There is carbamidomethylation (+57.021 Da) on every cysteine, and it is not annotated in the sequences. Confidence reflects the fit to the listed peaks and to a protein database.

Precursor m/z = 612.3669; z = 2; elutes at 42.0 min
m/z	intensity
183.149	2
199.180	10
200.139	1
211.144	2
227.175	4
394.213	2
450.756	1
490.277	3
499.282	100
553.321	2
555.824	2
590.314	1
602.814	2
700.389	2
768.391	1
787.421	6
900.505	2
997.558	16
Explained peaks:
y4	553.32
y5	700.39
y6	787.42
y6 2+	394.21
y7	900.51
y7 2+	450.76
y8	997.56
y8 2+	499.28
y9 2+	555.82
b2	227.18
y8-H2O 2+	490.28
a2	199.18
internal IP-CO	183.15
internal IP	211.14
Top hit: LIPLSFHLQR, probability 99%
Modifications: none | Formula: C58H94N16O13 | Monoisotopic mass: 1222.7186 Da | Error: +0.5 ppm | Intensity explained: 96% | Precursor neutral mass: 1222.719 Da

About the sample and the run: Sample details: run type: standard. MS/MS fragmentation: HCD. Source: synthetic peptides.